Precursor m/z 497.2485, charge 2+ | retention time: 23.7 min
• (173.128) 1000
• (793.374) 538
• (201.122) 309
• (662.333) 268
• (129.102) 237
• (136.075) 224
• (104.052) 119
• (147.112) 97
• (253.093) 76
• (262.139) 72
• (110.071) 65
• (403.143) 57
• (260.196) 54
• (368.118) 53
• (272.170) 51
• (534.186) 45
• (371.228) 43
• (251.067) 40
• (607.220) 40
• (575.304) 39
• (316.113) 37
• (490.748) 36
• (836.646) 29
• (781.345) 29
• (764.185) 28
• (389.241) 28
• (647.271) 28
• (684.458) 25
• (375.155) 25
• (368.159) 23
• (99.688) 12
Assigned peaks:
- y1, 147.112
- y2, 260.196
- y3, 389.241
- y5, 575.304
- y6, 662.333
- y7, 793.374
- b2, 201.122
- y1-H2O, 129.102
- y3-H2O, 371.228
- a2, 173.128
- internal GEE, 316.113
- internal SGEE, 403.143
- imm(M), 104.052
Candidate: SIMSGEEIK
Estimated probability: 99%
Alternatives: none close
Chemical formula: C41H72N10O16S
Monoisotopic mass: 992.4848 Da
Error: -2.4 ppm
Intensity explained: 76%
Protein match: Protein translocase subunit SecD (secD, A0QWJ2)
Residues: 314-322

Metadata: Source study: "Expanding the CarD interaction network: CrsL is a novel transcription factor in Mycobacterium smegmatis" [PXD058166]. The specimen is from Mycolicibacterium smegmatis. Sample conditions: material: cells; genotype: CarD-FLAG; treatment: anhydrotetracycline induction; dose: 1 ng/mL anhydrotetracycline; time: stationary phase (24 h); medium: Middlebrook 7H9 with 0.2% glycerol and 0.05% Tween 80; extract: anti-FLAG immunoprecipitation eluate. Proteolysis was carried out with trypsin. Spectra were recorded on Orbitrap Fusion Lumos using HCD fragmentation.